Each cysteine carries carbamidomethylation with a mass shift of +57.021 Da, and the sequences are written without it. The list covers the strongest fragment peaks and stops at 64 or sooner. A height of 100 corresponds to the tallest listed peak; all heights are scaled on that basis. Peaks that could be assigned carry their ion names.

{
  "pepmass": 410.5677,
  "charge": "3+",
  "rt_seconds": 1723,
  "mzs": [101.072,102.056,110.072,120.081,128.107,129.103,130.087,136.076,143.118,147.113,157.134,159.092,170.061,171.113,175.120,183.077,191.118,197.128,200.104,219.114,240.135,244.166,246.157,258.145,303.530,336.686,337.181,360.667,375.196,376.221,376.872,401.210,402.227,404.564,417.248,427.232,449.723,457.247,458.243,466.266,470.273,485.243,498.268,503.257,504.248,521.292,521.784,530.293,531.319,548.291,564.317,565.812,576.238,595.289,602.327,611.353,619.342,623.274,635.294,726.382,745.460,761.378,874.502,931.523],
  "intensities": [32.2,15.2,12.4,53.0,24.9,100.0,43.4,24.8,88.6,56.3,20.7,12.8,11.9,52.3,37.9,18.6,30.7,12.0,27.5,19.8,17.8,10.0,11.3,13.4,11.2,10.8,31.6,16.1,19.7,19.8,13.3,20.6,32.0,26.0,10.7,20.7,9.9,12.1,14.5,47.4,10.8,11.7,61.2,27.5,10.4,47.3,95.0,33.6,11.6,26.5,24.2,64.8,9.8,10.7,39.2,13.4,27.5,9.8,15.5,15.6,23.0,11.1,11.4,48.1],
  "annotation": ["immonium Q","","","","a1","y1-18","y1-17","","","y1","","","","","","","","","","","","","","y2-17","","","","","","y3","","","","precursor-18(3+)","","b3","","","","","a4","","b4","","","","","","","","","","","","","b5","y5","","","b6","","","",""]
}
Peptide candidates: {"[Acetyl]-LRDAIDKTQK": "65%"}
Neutral mass: 1228.681 Da

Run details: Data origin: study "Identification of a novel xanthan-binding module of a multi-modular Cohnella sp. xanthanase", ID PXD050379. The sample analysed here came from Cohnella sp. Experimental condition: strain: 56 VKM B-36720; genome: JAZDQE000000000; material: culture supernatant (secretome); extract: in-gel tryptic digest. The protein sample was treated with trypsin for digestion. For these measurements the instrument was Q Exactive HF and fragmentation was done by HCD.